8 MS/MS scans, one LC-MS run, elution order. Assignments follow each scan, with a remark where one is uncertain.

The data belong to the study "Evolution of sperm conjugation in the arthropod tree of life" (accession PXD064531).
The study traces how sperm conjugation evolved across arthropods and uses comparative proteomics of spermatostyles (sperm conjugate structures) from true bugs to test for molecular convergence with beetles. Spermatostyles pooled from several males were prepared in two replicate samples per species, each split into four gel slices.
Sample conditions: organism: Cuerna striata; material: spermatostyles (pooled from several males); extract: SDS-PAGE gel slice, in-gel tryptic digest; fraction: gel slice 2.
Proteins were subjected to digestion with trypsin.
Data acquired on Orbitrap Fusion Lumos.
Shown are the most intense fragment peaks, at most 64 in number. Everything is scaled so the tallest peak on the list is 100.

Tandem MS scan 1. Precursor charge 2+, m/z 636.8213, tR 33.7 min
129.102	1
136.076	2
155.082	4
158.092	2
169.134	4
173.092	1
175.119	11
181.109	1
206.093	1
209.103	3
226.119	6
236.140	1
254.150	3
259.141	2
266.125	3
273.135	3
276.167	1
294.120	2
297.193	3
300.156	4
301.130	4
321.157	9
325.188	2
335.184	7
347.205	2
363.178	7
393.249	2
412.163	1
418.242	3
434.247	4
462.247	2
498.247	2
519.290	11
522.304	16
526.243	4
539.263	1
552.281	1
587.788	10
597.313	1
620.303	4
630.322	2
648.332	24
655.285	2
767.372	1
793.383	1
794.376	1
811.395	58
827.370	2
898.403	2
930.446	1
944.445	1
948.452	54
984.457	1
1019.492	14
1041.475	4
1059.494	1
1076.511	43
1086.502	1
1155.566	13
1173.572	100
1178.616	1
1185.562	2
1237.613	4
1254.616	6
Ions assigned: 175.119 y1; 276.167 y2; 347.205 y3; 418.242 y4; 648.332 y6; 811.395 y7; 948.452 y8; 1019.492 y9; 1076.511 y10; 1173.572 y11; 254.150 b3; 325.188 b4; 462.247 b5; 158.092 y1-NH3; 259.141 y2-NH3; 630.322 y6-H2O; 793.383 y7-H2O; 794.376 y7-NH3; 930.446 y8-H2O; 1059.494 y10-NH3; 1155.566 y11-H2O; 236.140 b3-H2O; 169.134 a2; 297.193 a4; 155.082 int(PG); 173.092 int(AT); 181.109 int(AH-CO); 209.103 int(AH); 226.119 int(PGA); 266.125 int(GAH); 273.135 int(HY-CO); 301.130 int(HY); 363.178 int(PGAH); 526.243 int(PGAHY); 136.076 immonium Y
Ranking:
  VPGAHYE(+14.02)SAATR [35%]

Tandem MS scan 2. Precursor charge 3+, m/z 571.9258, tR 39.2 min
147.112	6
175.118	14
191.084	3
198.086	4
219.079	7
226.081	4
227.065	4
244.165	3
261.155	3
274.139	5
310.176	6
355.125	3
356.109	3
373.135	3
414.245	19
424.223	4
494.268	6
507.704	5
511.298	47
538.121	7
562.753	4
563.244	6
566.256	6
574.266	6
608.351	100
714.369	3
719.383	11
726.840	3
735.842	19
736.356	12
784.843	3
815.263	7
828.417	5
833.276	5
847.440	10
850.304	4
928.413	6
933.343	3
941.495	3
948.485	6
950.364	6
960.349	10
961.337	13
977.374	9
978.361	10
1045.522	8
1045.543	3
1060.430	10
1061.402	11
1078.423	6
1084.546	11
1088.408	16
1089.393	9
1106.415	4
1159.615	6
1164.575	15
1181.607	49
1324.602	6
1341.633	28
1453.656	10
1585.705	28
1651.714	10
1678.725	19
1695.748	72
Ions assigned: none
Ranking: unidentified

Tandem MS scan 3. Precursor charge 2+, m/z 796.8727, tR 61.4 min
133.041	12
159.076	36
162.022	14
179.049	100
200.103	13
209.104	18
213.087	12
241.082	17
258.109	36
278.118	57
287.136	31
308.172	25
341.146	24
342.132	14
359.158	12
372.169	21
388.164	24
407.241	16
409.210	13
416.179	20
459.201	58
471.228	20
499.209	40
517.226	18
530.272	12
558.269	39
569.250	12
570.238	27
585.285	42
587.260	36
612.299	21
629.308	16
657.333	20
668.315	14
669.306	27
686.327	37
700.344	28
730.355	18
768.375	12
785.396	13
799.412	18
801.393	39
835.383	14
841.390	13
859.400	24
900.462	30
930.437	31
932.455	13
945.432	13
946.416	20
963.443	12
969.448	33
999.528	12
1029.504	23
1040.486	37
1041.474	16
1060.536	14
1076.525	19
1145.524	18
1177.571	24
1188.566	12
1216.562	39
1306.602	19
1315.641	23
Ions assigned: 179.049 y1; 278.118 y2; 585.285 y5; 835.383 y7; 963.443 y8; 1076.525 y9; 1177.571 y10; 1306.602 y11; 159.076 b2; 287.136 b3; 416.179 b4; 517.226 b5; 1145.524 b10; 1216.562 b11; 1315.641 b12; 945.432 y8-H2O; 946.416 y8-NH3; 499.209 b5-H2O; 612.299 b6-H2O; 1188.566 a11; 308.172 int(HAV); 341.146 int(QET-H2O); 359.158 int(QET); 372.169 int(YHA); 388.164 int(SYH); 407.241 int(HAVV); 459.201 int(SYHA)
Ranking:
  SAQETIQSYHAVVC(+57.02) [99%]

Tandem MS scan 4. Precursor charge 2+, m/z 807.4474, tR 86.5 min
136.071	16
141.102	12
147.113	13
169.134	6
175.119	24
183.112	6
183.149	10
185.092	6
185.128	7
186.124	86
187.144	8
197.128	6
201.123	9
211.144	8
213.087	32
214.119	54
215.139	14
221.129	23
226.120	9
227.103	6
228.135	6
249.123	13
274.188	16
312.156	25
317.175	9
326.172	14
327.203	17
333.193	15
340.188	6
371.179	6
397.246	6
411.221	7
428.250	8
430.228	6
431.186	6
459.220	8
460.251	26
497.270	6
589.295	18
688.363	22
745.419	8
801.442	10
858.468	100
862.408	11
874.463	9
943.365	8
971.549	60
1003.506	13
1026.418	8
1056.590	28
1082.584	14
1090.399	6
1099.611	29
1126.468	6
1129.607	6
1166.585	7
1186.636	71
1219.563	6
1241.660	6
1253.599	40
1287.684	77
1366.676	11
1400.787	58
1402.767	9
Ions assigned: 175.119 y1; 274.188 y2; 460.251 y4; 589.295 y5; 688.363 y6; 801.442 y7; 858.468 y8; 971.549 y9; 1099.611 y10; 1186.636 y11; 1287.684 y12; 1400.787 y13; 214.119 b2; 327.203 b3; 428.250 b4; 1082.584 y10-NH3; 497.270 b5-H2O; 186.124 a2; 187.144 int(LT-CO); 197.128 int(LT-H2O); 215.139 int(LT); 430.228 int(LTSQ)
Ranking:
  (+57.02)-GVLTSQLGLVEGEVR [70%]

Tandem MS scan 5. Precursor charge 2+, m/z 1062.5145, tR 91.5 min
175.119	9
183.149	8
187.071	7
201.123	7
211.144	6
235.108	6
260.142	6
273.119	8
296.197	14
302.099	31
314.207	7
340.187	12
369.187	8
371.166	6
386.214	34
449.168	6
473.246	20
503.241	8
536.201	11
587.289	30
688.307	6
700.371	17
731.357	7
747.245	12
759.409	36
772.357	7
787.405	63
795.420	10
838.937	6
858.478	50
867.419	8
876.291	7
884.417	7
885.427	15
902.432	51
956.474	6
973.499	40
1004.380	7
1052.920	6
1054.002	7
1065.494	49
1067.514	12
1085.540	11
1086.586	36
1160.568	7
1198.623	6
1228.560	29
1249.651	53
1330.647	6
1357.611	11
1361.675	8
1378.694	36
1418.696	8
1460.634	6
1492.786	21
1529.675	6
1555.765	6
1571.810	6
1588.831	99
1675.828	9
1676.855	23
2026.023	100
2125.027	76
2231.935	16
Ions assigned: 175.119 y1; 759.409 y6; 858.478 y7; 973.499 y8; 1086.586 y9; 1249.651 y10; 1378.694 y11; 1588.831 y13; 187.071 b2; 302.099 b3; 449.168 b4; 536.201 b5; 956.474 y8-NH3; 1361.675 y11-NH3; 1571.810 y13-NH3; 1054.002 prec-NH3++; 340.187 int(PIE); 731.357 int(PIEYLD)
Ranking:
  DADFSPIEYLDVGK(+57.02)ENVR [60%]
  DADFSPIEYLDVGKE(+57.02)NVR [10%]
The fragments leave the site open.

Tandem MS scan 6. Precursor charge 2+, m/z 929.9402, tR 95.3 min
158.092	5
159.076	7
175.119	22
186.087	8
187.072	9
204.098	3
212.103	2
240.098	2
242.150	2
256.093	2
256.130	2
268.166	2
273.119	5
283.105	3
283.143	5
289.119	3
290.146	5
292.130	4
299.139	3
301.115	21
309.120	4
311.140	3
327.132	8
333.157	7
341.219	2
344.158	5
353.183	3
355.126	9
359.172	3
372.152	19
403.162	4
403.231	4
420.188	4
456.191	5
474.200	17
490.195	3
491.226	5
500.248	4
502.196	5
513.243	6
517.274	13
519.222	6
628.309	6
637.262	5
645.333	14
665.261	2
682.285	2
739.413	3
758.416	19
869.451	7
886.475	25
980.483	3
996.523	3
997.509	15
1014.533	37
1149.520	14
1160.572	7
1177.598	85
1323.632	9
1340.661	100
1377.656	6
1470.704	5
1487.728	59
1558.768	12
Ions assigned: 175.119 y1; 290.146 y2; 403.231 y3; 517.274 y4; 645.333 y5; 758.416 y6; 886.475 y7; 1014.533 y8; 1177.598 y9; 1340.661 y10; 1487.728 y11; 1558.768 y12; 187.072 b2; 301.115 b3; 372.152 b4; 519.222 b5; 682.285 b6; 158.092 y1-NH3; 500.248 y4-NH3; 628.309 y5-NH3; 869.451 y7-NH3; 996.523 y8-H2O; 997.509 y8-NH3; 1160.572 y9-NH3; 1323.632 y10-NH3; 1470.704 y11-NH3; 283.105 b3-H2O; 355.126 b4-NH3; 502.196 b5-NH3; 665.261 b6-NH3; 159.076 a2; 273.119 a3; 344.158 a4; 491.226 a5; 186.087 int(AN); 242.150 int(QL); 283.143 int(FY-CO); 292.130 int(YQ); 299.139 int(YY-CO); 311.140 int(FY); 327.132 int(YY); 333.157 int(NAF); 420.188 int(YQQ); 474.200 int(FYY)
Ranking:
  N(+0.98)ANAFYYQQLQNLDR [50%]
  NAN(+0.98)AFYYQQLQNLDR [50%]
The fragments leave the site open.

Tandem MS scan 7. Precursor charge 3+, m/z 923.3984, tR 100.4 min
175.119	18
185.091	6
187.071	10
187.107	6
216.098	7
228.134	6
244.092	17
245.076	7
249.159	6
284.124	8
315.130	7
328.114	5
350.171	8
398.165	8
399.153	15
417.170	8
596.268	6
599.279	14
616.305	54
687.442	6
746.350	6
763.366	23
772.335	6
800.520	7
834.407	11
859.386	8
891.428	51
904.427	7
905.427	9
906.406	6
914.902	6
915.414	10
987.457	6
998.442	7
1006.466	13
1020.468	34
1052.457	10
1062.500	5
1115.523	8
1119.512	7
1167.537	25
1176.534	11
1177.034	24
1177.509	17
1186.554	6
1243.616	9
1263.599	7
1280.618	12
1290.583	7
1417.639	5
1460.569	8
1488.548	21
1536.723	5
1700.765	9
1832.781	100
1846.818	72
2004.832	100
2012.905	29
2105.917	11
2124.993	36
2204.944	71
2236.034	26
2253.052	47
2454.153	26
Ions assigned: 175.119 y1; 616.305 y5; 763.366 y6; 834.407 y7; 891.428 y8; 1020.468 y9; 1167.537 y10; 1280.618 y11; 1832.781 y16; 2004.832 y18; 1052.457 y19++; 2204.944 y20; 187.071 b2; 1488.548 b14; 599.279 y5-NH3; 1263.599 y11-NH3; 399.153 b4-H2O; 185.091 int(PS); 216.098 int(SQ); 245.076 int(DE); 350.171 int(TFT)
Ranking:
  ADETFTVGDSC(+57.02)PGEIFEGAFPSQER plus a sodium ion in place of a proton (+21.982 Da), site not determined [90%]

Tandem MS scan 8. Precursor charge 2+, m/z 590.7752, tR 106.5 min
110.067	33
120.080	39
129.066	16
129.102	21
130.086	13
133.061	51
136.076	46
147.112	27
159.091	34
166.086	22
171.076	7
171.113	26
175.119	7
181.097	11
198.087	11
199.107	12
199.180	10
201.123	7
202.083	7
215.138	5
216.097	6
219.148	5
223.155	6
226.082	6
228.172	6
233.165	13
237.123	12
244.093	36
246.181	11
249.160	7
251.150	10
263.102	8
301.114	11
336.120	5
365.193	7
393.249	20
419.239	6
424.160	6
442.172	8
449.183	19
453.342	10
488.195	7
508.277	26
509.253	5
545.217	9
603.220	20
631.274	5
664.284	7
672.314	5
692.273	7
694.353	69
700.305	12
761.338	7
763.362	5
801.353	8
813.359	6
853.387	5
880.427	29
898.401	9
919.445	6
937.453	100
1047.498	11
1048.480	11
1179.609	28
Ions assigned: 147.112 y1; 246.181 y2; 393.249 y3; 508.277 y4; 694.353 y5; 880.427 y6; 937.453 y7; 244.093 b2; 301.114 b3; 129.102 y1-H2O; 130.086 y1-NH3; 228.172 y2-H2O; 919.445 y7-H2O; 1047.498 y8-H2O; 1048.480 y8-NH3; 226.082 b2-H2O; 216.097 a2; 263.102 int(DF); 449.183 int(WDF); 488.195 int(WWD); 545.217 int(GWWD); 120.080 immonium F; 159.091 immonium W
Ranking:
  N(+0.98)QGWWDFVK [90%]
  NQ(+0.98)GWWDFVK [5%]
The fragments leave the site open.